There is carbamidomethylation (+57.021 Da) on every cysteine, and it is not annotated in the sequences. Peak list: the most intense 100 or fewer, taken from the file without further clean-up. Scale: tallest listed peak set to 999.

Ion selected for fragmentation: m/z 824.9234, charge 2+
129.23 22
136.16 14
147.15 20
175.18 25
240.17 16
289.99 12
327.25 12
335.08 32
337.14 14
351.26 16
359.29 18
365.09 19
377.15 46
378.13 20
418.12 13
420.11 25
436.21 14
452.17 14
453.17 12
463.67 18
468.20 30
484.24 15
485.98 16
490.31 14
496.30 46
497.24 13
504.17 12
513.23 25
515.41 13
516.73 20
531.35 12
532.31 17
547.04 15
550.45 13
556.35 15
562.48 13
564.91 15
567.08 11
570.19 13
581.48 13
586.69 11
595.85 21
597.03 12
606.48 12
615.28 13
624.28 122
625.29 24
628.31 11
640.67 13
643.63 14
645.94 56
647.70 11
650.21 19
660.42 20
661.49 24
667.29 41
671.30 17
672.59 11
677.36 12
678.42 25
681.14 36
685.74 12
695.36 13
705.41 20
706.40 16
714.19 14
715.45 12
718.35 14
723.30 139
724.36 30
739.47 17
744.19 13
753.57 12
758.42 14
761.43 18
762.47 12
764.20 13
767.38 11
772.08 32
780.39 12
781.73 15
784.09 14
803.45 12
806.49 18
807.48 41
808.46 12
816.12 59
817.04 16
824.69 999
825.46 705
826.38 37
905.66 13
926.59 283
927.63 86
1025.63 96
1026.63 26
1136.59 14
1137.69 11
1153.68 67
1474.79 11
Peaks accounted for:
- 175.18: y1
- 758.42: y8
- 926.59: y10
- 1025.63: y11
- 513.23: y11++
- 1153.68: y12
- 645.94: y13++
- 359.29: b4
- 496.30: b5
- 624.28: b6
- 723.30: b7
- 1474.79: b16
- 556.35: y5-NH3
- 705.41: b7-H2O
- 803.45: b8-NH3
- 468.20: a5
- 695.36: a7
- 816.12: precursor-H2O++
- 497.24: b5 iso1
- 625.29: b6 iso1
- 724.36: b7 iso1
- 927.63: y10 iso1
- 1026.63: y11 iso1
First choice: TADAHQVPAGGALAVDR - 0.99
Formula: C69H113N23O24; Theoretical neutral mass: 1647.8329 Da; Backbone bonds with an ion: 6 of 16; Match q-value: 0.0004; Order not shown by the fragments: T1-A4, P8-A9, G10-D16

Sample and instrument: The sample comes from Methylorubrum extorquens PA1. The sample: strain: PA1; material: bacterial cells. The proteins underwent trypsin digestion. Run on Orbitrap Fusion, fragmented with HCD. MS2 resolution: low (0.5 m/z tolerance).